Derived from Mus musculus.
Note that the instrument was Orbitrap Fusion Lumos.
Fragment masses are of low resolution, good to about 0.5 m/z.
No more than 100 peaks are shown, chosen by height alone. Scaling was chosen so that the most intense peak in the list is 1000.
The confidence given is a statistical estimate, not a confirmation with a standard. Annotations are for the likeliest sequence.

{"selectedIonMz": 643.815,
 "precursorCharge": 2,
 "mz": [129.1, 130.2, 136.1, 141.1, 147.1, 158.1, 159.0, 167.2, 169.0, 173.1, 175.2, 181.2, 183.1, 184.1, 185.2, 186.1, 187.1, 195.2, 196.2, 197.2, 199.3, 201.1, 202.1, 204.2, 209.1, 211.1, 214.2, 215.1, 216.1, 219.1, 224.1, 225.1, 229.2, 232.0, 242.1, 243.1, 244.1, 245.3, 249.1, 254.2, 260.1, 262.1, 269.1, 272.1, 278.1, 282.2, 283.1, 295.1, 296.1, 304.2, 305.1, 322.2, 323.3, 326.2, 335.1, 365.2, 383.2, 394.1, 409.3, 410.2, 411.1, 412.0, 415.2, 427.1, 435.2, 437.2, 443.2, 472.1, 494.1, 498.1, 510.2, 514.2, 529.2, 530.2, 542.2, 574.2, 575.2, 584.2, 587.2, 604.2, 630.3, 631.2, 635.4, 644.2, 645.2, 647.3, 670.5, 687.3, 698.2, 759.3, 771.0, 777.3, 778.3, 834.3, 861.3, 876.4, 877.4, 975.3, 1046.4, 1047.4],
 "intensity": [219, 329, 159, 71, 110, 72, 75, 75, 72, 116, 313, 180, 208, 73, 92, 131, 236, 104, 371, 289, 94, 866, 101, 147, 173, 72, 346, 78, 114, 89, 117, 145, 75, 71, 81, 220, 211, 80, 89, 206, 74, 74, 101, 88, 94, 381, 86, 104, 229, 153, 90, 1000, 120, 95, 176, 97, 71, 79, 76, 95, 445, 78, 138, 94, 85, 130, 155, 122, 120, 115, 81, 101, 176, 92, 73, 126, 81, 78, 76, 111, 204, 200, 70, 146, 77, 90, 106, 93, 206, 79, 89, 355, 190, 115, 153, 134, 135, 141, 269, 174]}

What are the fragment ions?
129.1 y1-H2O, 147.1 y1, 183.1 a2, 186.1 y2-H2O, 204.2 y2, 211.1 b2, 254.2 a3, 282.2 b3, 335.1 y3, 383.2 a4, 394.1 b4-NH3, 411.1 b4, 412.0 b4 13C, 472.1 y4, 510.2 b5, 529.2 y5, 542.2 b10++, 630.3 y6, 759.3 y7-H2O, 777.3 y7, 778.3 y7 13C, 876.4 y8

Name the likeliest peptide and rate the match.
(-17.03)-QVAEVFTGHMGK (near certain)

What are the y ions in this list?
y1, y2, y3, y4, y5, y6, y7 and y8.

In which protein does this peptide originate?
ATP synthase F(1) complex catalytic subunit beta, mitochondrial (Atp5f1b, P56480), residues 469 to 480.

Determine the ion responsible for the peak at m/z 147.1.
m/z 147.1 is labelled y1, which refers to the last residue (K), charge 1+.

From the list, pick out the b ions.
b2, b3, b4, b5 and b10.